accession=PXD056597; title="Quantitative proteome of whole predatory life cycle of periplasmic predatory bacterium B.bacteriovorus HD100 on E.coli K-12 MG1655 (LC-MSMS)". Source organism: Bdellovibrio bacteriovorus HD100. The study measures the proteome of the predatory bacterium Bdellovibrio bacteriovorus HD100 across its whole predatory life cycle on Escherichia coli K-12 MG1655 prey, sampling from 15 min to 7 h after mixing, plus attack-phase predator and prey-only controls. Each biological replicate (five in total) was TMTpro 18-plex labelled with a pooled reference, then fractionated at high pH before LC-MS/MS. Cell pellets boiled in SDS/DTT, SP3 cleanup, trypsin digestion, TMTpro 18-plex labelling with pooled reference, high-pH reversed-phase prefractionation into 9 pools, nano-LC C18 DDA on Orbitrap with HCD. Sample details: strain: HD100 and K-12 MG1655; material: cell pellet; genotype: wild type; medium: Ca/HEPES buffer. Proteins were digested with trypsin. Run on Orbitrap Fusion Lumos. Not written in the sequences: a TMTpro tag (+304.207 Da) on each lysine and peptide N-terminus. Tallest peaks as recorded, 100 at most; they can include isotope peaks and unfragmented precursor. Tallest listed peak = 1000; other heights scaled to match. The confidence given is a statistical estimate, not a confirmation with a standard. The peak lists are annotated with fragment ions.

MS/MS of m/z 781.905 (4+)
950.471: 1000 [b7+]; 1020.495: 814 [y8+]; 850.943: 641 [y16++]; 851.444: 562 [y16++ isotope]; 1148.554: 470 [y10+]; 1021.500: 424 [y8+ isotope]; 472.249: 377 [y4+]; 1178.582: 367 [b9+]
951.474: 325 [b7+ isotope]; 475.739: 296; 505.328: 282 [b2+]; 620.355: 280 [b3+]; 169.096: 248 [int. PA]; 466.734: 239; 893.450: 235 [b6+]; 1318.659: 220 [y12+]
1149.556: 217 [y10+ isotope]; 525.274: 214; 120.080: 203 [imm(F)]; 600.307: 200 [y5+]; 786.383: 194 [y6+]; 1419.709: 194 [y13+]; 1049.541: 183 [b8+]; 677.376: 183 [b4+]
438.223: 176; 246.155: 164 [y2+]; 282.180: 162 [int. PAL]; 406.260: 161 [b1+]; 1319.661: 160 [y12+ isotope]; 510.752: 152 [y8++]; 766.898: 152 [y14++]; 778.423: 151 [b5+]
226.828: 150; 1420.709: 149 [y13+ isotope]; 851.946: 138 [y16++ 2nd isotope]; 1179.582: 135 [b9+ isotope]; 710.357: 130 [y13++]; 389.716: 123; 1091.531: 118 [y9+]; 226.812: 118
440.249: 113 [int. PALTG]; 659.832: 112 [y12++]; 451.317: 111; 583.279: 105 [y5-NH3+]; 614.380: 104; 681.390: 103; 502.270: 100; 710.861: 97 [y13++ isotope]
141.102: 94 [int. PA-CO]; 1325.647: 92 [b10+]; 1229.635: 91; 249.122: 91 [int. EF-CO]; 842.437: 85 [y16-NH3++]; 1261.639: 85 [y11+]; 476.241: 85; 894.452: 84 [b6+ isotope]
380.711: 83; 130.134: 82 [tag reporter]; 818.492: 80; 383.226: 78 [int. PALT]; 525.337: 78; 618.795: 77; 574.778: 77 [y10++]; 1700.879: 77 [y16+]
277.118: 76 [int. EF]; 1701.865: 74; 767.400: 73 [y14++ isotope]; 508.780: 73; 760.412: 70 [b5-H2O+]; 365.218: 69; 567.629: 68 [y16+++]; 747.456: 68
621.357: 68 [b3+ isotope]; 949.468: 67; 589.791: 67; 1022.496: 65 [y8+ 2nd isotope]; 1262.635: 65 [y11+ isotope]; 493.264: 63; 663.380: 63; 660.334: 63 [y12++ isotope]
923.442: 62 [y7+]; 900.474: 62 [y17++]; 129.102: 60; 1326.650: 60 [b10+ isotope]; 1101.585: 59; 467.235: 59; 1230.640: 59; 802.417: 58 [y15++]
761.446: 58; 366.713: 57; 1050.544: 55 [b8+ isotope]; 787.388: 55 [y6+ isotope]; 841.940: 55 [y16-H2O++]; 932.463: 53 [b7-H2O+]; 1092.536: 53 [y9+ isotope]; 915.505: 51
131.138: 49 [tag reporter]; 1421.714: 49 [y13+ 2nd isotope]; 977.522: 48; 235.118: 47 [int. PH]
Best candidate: TVDGTDGVEFVPALTGLGAPHWQPEAR (confidence 99%)
Elemental formula: C134[13C]7H215N35[15N]2O43 | Calculated mass: 3123.5950 Da | Explained intensity: 79% | Cleavages seen: 24 of 26 | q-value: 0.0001 | Protein's organism: Bdellovibrio bacteriovorus | Stretches of unproven order: P24-E25, A26-R27